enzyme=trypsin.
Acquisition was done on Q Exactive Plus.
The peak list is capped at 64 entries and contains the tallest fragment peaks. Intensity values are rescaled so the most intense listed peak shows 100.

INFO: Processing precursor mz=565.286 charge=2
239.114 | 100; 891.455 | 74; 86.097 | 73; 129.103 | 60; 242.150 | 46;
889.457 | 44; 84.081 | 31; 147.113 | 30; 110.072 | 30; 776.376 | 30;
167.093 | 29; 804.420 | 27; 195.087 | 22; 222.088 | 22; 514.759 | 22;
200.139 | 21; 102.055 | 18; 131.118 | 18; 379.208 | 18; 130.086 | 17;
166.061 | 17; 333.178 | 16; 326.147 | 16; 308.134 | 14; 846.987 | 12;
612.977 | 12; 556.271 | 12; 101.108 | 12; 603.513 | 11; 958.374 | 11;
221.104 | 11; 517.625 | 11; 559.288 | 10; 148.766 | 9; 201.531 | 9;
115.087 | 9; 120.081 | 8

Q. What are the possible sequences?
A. THSGPFVAGEK
Estimated confidence: near certain, 99%

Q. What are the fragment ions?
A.
imm K-NH3 84.081
imm K 101.108
imm E 102.055
imm H 110.072
imm F 120.081
y1-H2O 129.103
y1-NH3 130.086
y1 147.113
b2-H2O 221.104
b2 239.114
b3-H2O 308.134
b3 326.147
y3 333.178
y10^2 514.759
parent-H2O^2 556.271
y8 804.420
y9 891.455

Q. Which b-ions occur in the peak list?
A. b2 and b3.